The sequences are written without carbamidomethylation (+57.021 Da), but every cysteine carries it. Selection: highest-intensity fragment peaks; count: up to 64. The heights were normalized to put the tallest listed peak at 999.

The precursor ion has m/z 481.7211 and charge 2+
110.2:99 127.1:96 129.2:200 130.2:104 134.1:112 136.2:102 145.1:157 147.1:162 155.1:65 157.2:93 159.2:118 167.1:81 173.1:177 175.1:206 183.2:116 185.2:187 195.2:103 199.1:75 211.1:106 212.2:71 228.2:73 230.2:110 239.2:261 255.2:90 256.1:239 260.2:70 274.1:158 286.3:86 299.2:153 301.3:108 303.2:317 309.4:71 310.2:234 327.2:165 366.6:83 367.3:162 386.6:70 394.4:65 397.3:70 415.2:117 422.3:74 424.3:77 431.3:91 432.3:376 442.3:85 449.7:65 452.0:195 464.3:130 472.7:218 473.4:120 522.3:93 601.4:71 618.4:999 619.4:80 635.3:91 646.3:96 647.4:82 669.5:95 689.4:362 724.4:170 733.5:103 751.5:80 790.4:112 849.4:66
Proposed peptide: GDTAWEQR
Assignment confidence: 99%
Modifications: none | Calculated mass: 961.4254 Da | Explained intensity: 44% | Backbone bonds with an ion: 6 of 7 | Observed mass: 961.428 Da | Order not shown by the fragments: G1-D2
Ion assignments:
110.2 99 none
127.1 96 none
129.2 200 none
130.2 104 none
134.1 112 none
136.2 102 none
145.1 157 a2+
147.1 162 none
155.1 65 b2-H2O+
157.2 93 y1-H2O+
159.2 118 immonium W
167.1 81 none
173.1 177 b2+
175.1 206 y1+
183.2 116 none
185.2 187 none
195.2 103 none
199.1 75 none
211.1 106 none
212.2 71 none
228.2 73 none
230.2 110 none
239.2 261 none
255.2 90 none
256.1 239 b3-H2O+
260.2 70 none
274.1 158 b3+
286.3 86 none
299.2 153 none
301.3 108 none
303.2 317 y2+
309.4 71 none
310.2 234 none
327.2 165 b4-H2O+
366.6 83 none
367.3 162 none
386.6 70 none
394.4 65 none
397.3 70 none
415.2 117 y3-NH3+
422.3 74 none
424.3 77 none
431.3 91 none
432.3 376 y3+
442.3 85 none
449.7 65 none
452.0 195 none
464.3 130 none
472.7 218 prec-H2O++
473.4 120 none
522.3 93 none
601.4 71 y4-NH3+
618.4 999 y4+
619.4 80 y4+ isotope
635.3 91 none
646.3 96 none
647.4 82 none
669.5 95 none
689.4 362 y5+
724.4 170 none
733.5 103 none
751.5 80 none
790.4 112 y6+
849.4 66 none

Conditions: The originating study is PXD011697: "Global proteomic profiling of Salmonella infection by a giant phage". The sample was taken from Salmonella phage SPN3US. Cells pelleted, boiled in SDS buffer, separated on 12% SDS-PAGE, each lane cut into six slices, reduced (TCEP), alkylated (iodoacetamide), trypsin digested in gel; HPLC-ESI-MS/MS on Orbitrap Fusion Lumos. Experimental condition: material: cells; medium: M9CA medium with glucose. The enzyme used for digestion was trypsin. Mass spectrometer: Orbitrap Fusion Lumos. Fragments were measured at unit resolution, so match them within 0.5 m/z.